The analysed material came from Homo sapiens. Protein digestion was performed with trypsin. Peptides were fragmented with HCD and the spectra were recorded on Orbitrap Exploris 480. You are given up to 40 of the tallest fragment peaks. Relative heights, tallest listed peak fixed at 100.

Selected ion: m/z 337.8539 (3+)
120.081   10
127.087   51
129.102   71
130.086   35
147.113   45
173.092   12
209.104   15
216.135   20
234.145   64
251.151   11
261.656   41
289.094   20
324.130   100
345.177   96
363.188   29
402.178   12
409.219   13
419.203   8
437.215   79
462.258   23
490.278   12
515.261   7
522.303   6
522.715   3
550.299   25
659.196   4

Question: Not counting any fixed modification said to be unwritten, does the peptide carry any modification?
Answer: None to report.

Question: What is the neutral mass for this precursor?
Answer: 1010.540 Da, found by subtracting 1.00728 from the m/z and multiplying the difference by 3.

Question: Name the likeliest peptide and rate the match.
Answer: DAHLLVESK
Posterior probability: 0.99

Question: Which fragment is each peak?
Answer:
y1 +K: 147.113
y2 +S: 234.145
y3 +E: 363.188
y4 +V: 462.258
b3 +DAH: 324.130
b4 +L: 437.215
b5 +L: 550.299
y1-H2O: 129.102
y1-NH3: 130.086
y2-H2O: 216.135
y3-H2O: 345.177
y3-H2O++: 173.092
b4-H2O: 419.203
a4: 409.219
a5: 522.303
int AH: 209.104
int HL: 251.151

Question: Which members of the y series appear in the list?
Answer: y1, y2, y3 and y4.

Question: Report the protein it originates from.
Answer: Leucine-rich PPR motif-containing protein, mitochondrial (LRPPRC, P42704), residues 641 to 649.

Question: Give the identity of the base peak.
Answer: The peak at m/z 324.130 is the ion b3, which here means the first 3 residues (DAH), charge 1+.

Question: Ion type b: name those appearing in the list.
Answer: b3, b4 and b5.